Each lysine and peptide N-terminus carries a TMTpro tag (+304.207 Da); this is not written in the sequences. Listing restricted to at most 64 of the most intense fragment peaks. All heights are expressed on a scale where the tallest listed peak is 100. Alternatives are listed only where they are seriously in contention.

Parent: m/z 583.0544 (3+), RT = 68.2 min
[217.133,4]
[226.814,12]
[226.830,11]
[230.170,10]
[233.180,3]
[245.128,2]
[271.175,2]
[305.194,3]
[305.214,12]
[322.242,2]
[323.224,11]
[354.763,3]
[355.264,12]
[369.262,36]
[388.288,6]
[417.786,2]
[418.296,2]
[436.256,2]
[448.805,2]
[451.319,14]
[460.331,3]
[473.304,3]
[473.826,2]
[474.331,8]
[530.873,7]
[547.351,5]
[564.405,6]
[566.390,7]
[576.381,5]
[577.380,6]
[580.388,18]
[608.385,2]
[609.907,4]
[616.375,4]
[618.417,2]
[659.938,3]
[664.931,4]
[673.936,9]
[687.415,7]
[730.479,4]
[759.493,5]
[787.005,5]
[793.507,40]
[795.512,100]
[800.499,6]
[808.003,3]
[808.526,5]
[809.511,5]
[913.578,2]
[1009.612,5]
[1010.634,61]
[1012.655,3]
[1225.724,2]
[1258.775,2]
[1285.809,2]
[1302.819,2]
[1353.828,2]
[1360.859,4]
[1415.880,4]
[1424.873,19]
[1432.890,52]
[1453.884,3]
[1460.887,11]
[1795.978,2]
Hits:
1. KPLIASQLIR, probability 0.99
Molecular formula: C68[13C]14H145N17[15N]4O19
Monoisotopic mass: 1746.1377 Da
Error: +2.1 ppm
Explained intensity: 30%
Backbone bonds with an ion: 8 of 9
Source protein: Adventurous gliding motility protein U (Bd2374, Q6MKL4)
Protein's organism: Bdellovibrio bacteriovorus
Explained peaks:
- 1010.634: y9
- 369.262: b1^2
- 305.214: cleaved tag
- 673.936: b7^2
- 474.331: b3^2
- 566.390: b5^2
- 687.415: y6
- 530.873: b4^2
- 800.499: y7
- 577.380: precursor-NH3^3
- 609.907: b6^2
- 616.375: y5
- 664.931: b7-H2O^2
- 730.479: b8^2
- 913.578: y8
- 417.786: b2^2
- 271.175: y2-NH3

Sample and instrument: The biological material was derived from Bdellovibrio bacteriovorus HD100. Recorded for this sample: strain: HD100 and K-12 MG1655; material: cell pellet; genotype: wild type; medium: Ca/HEPES buffer. The sample was digested using trypsin. Acquisition was done on Orbitrap Fusion Lumos.